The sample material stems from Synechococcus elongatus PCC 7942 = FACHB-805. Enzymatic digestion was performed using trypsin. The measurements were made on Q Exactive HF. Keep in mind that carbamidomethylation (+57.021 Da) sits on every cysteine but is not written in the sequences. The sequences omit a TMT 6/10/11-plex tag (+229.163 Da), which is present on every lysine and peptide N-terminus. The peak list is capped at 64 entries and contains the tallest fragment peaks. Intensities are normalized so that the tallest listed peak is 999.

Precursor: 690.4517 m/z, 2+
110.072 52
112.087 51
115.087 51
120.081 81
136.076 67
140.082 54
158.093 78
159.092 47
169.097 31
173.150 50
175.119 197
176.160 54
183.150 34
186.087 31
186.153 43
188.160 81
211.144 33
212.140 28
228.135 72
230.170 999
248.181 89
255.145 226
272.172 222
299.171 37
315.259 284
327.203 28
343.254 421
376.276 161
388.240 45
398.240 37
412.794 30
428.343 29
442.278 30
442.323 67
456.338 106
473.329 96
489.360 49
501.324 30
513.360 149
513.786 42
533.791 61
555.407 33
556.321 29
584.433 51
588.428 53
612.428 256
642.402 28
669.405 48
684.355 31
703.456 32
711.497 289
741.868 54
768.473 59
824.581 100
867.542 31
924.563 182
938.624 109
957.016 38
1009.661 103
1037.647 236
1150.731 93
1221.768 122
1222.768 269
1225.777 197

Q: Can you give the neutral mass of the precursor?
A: 1378.889 Da = 2 × (m/z − 1.00728).

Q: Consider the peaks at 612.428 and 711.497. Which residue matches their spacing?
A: Delta = 99.069; match: valine (V) (residue mass 99.068).

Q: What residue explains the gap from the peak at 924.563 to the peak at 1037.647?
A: Here the gap is 113.084, a match for leucine or isoleucine (L/I) with its residue mass of 113.084.

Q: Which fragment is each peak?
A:
175.12 y1
272.17 y2
442.28 y4
556.32 y5
669.41 y6
768.47 y7
867.54 y8
924.56 y9
1037.65 y10
343.25 b1
456.34 b2
513.36 b3
612.43 b4
711.50 b5
824.58 b6
938.62 b7
1009.66 b8
158.09 y1-NH3
255.15 y2-NH3
315.26 a1
428.34 a2
584.43 a4
186.09 internal-NA
228.14 internal-LN
299.17 internal-LNA
327.20 internal-VLN
398.24 internal-VLNA
112.09 imm. R-NH3
230.17 whole tag

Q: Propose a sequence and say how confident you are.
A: LLGVVLNAVPR (confidence 99%)

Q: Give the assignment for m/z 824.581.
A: The peak at m/z 824.581 is the ion b6, which here means the first 6 residues (LLGVVL), charge 1+.